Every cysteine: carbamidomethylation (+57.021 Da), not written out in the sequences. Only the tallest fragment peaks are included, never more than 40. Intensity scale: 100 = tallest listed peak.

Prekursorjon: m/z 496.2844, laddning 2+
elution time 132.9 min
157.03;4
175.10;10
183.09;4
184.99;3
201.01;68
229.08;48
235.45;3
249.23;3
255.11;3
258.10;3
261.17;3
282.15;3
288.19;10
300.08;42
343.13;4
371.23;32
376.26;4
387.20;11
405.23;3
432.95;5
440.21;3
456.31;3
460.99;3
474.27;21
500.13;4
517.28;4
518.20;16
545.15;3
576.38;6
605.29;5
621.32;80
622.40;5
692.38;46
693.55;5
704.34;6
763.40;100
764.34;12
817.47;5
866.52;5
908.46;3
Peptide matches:
#1 DIAAFSVIR (99%)
Elemental formula: C45H74N12O13 | Monoisotopic mass: 990.5498 Da | Mass error: +4.4 ppm | Share of listed intensity explained: 90% | Bond coverage: 7 of 8 | Protein match: 60S ribosomal protein L23a, putative (CGC20_20065, E9B8R9) | Residues: 59-67 | Residues the ladder does not order: D1-I2
Peaks accounted for: y1-18 (157.03); y1 (175.10); a2 (201.01); b2 (229.08); b3-18 (282.15); y2 (288.19); b3 (300.08); a4 (343.13); b4 (371.23); y3 (387.20); y4-18 (456.31); y4 (474.27); b5-18 (500.13); b5 (518.20); b6 (605.29); y5 (621.32); y5 13C (622.40); y6 (692.38); y6 13C (693.55); b7 (704.34); y7 (763.40); y7 13C (764.34); b8 (817.47)

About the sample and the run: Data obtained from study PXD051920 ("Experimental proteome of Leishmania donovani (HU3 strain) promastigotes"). In terms of species, the sample is from Leishmania donovani. Mid-log promastigotes lysed in SDS/urea buffer; S-Trap trypsin digestion or short-run SDS-PAGE in-gel digestion with trypsin or chymotrypsin; C18 desalting; nanoLC (180 min gradient, C18) on LTQ-Orbitrap Velos Pro, top-20 DDA with dynamic exclusion. Experimental condition: strain: HU3; material: promastigote cells; time: mid-logarithmic growth phase; medium: RPMI with 10% fetal bovine serum and hemin. enzyme=trypsin. Tandem mass spectra were obtained on LTQ Orbitrap Velos. Expect fragment mass errors of up to 0.5 m/z.